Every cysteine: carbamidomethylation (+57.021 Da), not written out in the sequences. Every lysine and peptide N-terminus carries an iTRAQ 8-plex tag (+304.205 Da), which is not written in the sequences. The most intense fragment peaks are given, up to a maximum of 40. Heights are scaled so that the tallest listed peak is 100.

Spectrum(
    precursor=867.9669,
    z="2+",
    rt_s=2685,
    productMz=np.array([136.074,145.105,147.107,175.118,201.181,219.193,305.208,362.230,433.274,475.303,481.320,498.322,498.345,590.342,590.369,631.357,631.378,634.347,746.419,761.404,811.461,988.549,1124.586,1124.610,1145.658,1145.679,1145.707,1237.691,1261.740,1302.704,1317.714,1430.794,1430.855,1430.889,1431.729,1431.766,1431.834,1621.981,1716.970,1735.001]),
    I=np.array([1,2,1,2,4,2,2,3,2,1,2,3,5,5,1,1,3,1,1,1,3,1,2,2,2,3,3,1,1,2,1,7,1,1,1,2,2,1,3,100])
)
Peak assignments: 175.118 = y1 +R, 631.378 = y5, 746.419 = y6 +D, 988.549 = y8 +LE, 1302.704 = y11 +SNI, 433.274 = b1 +Q, 634.347 = b3 +SN
Putative peptide: QSNILEDLETLR, probability 90%
Modified residues: only the fixed ones; Chemical formula: C67[13C]7H127N20[15N]O26; Share of listed intensity explained: 7%; Bonds covered: 6 of 11; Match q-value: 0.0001; Precursor neutral mass: 1733.919 Da; Residues whose order the peaks leave open: S2-N3, L5-E6, L8-L11

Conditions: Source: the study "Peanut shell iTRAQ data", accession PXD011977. The sample comes from Arachis hypogaea. Experimental condition: run type: fraction series; material: shell; extract: high-pH reversed-phase peptide fraction; itraq channels: mixed treatment conditions. Peptides were produced with trypsin as the protease. The spectra were recorded on TripleTOF 5600.